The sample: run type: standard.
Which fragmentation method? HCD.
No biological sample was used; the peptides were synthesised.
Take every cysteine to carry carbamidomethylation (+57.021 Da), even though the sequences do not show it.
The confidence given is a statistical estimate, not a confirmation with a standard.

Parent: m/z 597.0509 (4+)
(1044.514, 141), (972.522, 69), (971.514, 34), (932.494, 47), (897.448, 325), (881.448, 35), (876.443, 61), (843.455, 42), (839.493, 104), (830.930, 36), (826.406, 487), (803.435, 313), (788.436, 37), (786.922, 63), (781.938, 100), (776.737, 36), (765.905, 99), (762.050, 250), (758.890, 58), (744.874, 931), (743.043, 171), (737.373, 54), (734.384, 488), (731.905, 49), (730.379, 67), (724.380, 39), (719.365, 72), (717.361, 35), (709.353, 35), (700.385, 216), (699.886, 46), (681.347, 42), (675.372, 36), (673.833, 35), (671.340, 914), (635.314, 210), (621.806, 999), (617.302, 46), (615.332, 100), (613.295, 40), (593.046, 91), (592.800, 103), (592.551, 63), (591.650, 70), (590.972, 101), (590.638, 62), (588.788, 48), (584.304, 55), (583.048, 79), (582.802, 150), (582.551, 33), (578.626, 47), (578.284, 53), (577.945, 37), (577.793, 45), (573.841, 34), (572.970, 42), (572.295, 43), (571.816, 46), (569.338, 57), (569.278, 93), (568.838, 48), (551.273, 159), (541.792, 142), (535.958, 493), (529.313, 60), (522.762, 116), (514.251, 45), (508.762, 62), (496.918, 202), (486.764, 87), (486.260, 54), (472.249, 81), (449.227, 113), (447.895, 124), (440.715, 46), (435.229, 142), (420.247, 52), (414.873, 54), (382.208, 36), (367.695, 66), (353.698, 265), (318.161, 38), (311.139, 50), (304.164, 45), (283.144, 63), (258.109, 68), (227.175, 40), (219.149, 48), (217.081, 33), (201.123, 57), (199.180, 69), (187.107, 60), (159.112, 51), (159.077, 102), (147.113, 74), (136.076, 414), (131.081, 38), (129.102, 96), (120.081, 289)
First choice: TGANKYVYFVCNEPGRPWVK
Estimated confidence: near certain, 99%
Mass error: +0.4 ppm; Cleavages seen: 14 of 19; Measured neutral mass: 2384.174 Da
Fragment annotation:
  621.81 y10++
  744.87 y12++
  671.34 y11++
  734.38 b7
  826.41 y13++
  136.08 immonium Y
  897.45 b8
  120.08 immonium F
  762.05 y19+++
  635.31 b6
  496.92 y12+++
  743.04 y18+++
  551.27 y13+++
  541.79 y9++
  1044.51 b9
  447.90 y11+++
  522.76 b9++
  449.23 b8++
  839.49 y7
  592.80 precursor-NH3++++
  159.08 b2
  129.10 y1-H2O
  593.05 precursor-NH3++++ isotope
  472.25 b5
  147.11 y1
  719.37 y17+++
  367.70 b7++
  592.55 precursor-H2O++++
  283.14 int YF-CO
  529.31 y4
  414.87 y10+++
  420.25 y7++
  311.14 int YF
  617.30 b6-H2O
  440.72 b8-NH3++
  514.25 b9-NH3++
  572.30 b10++
  681.35 y16+++
  613.30 y10-NH3++
  318.16 b6++
  131.08 a2
  717.36 b7-NH3